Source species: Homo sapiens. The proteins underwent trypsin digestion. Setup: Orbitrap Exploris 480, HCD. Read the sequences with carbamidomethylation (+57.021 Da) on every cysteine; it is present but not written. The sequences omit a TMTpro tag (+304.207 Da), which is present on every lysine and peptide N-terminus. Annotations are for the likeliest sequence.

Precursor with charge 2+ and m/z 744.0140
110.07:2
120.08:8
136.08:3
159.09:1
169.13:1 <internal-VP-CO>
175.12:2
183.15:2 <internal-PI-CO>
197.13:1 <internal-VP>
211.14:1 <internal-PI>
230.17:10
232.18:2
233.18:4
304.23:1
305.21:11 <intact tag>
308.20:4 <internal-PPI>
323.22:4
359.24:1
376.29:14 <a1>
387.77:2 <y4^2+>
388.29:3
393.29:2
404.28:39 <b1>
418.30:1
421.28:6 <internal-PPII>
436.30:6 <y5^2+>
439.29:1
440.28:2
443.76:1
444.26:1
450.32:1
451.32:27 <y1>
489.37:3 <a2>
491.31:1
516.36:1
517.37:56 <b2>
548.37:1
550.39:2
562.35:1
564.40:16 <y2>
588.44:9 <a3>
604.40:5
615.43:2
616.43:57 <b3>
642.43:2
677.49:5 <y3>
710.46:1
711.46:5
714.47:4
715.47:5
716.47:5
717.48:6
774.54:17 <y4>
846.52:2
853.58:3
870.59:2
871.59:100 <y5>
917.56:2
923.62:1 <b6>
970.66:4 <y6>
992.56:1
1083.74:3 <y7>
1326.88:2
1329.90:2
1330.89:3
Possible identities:
* VLVPPIIK - 99%
Elemental formula: C60[13C]14H129N11[15N]4O15 | Calculated monoisotopic mass: 1486.0144 Da | Error: -0.6 ppm | Matched intensity: 77% | Backbone bonds with an ion: 7 of 7 | Protein: Hemicentin-1 (HMCN1, Q96RW7) | Organism: Homo sapiens | Measured neutral mass: 1486.013 Da